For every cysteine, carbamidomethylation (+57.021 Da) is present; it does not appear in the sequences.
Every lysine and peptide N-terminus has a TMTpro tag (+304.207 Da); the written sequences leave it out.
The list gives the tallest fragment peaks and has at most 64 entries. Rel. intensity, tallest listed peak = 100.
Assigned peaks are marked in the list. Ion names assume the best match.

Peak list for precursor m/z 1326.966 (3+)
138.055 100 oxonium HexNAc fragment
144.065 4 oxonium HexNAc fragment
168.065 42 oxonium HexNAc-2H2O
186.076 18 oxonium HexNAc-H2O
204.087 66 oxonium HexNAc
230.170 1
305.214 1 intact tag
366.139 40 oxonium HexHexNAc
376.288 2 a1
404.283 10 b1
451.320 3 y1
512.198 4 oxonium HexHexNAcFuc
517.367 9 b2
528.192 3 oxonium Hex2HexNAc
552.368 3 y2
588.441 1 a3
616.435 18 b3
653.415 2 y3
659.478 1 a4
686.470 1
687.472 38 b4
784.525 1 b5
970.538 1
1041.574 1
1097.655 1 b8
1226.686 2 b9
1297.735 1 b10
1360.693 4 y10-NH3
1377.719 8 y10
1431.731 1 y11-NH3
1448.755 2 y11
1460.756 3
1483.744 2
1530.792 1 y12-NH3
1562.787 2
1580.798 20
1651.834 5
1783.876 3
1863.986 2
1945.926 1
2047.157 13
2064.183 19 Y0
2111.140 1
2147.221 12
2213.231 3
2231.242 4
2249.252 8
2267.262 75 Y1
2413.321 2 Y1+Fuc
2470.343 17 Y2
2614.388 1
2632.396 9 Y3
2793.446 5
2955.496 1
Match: VLVAPPSEEANTTK, glycosylated (about 1915 Da of glycan, composition uncertain)
Estimated confidence: highly likely, 90%
Lower-ranked matches: none

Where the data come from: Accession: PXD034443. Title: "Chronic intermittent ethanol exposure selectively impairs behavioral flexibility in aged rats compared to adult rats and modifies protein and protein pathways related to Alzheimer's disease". Organism(s): Rattus norvegicus. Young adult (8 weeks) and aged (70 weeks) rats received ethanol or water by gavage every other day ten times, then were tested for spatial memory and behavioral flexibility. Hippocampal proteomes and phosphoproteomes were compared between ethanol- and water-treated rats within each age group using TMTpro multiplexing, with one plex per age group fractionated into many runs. Sample details: material: hippocampus; time: young adult (8 weeks old at start); tmt mix: ethanol gavage and water gavage rats; fraction: 2. Enzyme used for proteolysis: trypsin. Spectra from Q Exactive HF.